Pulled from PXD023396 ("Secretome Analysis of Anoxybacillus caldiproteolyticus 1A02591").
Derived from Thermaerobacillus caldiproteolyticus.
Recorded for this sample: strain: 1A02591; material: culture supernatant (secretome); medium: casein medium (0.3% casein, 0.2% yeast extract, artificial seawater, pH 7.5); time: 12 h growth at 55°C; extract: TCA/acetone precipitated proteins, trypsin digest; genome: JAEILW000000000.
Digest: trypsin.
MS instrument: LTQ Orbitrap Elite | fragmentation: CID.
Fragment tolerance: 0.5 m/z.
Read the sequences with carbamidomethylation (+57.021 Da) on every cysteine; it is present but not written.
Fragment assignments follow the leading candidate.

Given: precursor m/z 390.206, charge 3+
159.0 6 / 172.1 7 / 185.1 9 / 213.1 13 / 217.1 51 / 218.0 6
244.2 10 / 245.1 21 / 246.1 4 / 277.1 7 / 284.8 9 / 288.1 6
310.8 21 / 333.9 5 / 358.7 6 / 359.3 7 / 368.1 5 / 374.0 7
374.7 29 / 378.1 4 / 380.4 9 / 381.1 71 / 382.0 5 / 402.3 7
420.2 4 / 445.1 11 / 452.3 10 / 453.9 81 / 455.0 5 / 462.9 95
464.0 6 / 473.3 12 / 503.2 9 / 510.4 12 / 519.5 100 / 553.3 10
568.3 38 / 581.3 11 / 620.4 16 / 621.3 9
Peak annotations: 185.1 y5³⁺, 217.1 a2, 244.2 y2, 245.1 b2, 277.1 y5²⁺, 333.9 y6²⁺, 359.3 b6²⁺, 381.1 y3, 382.0 y3 M+1, 452.3 y4, 462.9 y8²⁺, 503.2 b4, 510.4 y9-H2O²⁺, 519.5 y9²⁺, 553.3 y5
Possible peptides:
1) MIEELTAHPK (prob. 99%)
Monoisotopic mass: 1167.5958 Da
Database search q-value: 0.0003
Order not fixed by the main ion series: P9-K10